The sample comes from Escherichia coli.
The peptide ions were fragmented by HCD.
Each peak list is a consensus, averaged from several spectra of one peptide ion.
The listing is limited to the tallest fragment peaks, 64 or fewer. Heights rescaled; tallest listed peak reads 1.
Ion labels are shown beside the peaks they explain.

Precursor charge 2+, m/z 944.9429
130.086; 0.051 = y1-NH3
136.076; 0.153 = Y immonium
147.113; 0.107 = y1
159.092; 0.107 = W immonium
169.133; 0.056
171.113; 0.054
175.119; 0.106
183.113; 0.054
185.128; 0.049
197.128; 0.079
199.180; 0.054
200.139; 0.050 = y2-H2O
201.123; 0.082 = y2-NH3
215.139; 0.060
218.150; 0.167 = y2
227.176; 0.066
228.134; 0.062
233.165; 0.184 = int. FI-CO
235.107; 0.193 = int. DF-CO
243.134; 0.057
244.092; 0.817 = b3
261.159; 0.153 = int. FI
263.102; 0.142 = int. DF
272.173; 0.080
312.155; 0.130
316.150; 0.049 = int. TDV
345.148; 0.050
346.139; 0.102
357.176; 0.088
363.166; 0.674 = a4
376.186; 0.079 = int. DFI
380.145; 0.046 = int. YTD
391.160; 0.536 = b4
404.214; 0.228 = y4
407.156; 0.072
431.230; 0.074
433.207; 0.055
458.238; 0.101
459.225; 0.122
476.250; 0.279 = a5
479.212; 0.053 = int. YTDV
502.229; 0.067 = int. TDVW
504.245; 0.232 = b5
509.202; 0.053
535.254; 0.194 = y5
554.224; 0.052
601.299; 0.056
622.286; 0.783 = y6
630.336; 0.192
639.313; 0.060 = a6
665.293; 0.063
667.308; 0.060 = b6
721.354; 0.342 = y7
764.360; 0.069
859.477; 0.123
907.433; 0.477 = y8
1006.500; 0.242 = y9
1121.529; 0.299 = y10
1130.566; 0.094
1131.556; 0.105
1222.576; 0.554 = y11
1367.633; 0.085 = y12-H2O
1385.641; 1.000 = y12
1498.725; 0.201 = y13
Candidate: GADFIYTDVWVSMGEAK (confidence 99%)
Modifications: none | Intensity explained: 79%